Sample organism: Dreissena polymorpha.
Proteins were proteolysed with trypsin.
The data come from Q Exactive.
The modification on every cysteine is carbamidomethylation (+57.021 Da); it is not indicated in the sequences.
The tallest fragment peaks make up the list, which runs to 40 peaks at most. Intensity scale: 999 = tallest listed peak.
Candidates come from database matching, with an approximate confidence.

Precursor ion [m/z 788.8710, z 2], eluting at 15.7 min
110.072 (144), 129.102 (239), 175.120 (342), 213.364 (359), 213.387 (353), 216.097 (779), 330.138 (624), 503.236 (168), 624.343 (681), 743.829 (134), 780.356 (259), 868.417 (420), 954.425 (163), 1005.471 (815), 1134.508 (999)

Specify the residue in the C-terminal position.
That is arginine (R).

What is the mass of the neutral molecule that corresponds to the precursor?
The neutral mass is 1575.727 Da, from (m/z − 1.00728) × 2.

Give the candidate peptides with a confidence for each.
1) TNNIEHEDTGKYR [confident, 99%]

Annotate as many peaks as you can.
H immonium = 110.072 | y1 = 175.120 | b2 = 216.097 | b3 = 330.138 | y8(2+) = 503.236 | y5 = 624.343 | prec-NH3(2+) = 780.356 | y7 = 868.417 | y8 = 1005.471 | y9 = 1134.508